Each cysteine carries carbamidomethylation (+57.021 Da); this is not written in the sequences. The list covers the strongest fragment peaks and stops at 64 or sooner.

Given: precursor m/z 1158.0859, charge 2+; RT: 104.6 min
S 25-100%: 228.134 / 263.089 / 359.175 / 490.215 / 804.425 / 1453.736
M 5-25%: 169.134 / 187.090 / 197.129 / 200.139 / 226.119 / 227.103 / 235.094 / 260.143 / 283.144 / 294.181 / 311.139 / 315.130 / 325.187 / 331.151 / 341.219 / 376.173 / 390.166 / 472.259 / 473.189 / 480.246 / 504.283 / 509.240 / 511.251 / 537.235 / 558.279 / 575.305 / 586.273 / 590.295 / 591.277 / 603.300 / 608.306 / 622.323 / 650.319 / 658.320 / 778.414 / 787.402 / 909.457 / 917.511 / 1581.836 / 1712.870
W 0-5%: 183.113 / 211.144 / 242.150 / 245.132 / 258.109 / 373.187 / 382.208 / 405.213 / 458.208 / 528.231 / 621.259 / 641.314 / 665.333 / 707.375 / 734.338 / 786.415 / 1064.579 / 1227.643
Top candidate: MMINIMKPEYFIPVQGEFK - almost certain, 99%
Chemical formula: C108H167N23O27S3
Error: +0.4 ppm
Matched intensity: 86%
Bond coverage: 14 of 18
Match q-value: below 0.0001
Protein match: Ribonuclease J 2 (rnj2, Q99UJ7)
Precursor neutral mass: 2314.157 Da
Fragment assignments: 169.134: int. PV-CO, 197.129: int. PV, 200.139: int. IN-CO, 211.144: int. IP, 227.103: int. PE, 228.134: int. IN, 235.094: a2, 245.132: int. MI, 260.143: int. MK, 263.089: b2, 283.144: int. YF-CO, 294.181: y2, 311.139: int. YF, 315.130: int. QGE, 325.187: int. PVQ, 341.219: int. INI, 359.175: int. MIN, 376.173: b3, 382.208: int. PVQG, 390.166: int. PEY, 405.213: y3-H2O, 472.259: int. MINI, 473.189: b4-NH3, 480.246: y4, 490.215: b4, 511.251: int. PVQGE, 537.235: int. PEYF, 575.305: a5, 586.273: b5-NH3, 590.295: y5-H2O, 591.277: y5-NH3, 603.300: b5, 608.306: y5, 650.319: int. PEYFI, 658.320: int. PVQGEF, 707.375: y6, 734.338: b6, 786.415: y7-H2O, 787.402: y7-NH3, 804.425: y7, 909.457: b15-H2O 2+, 917.511: y8, 1064.579: y9, 1227.643: y10, 1453.736: y12, 1581.836: y13, 1712.870: y14

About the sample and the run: Sampled organism(s): Staphylococcus aureus. The peptides come from proteins digested with trypsin. The instrument in this experiment was Q Exactive HF.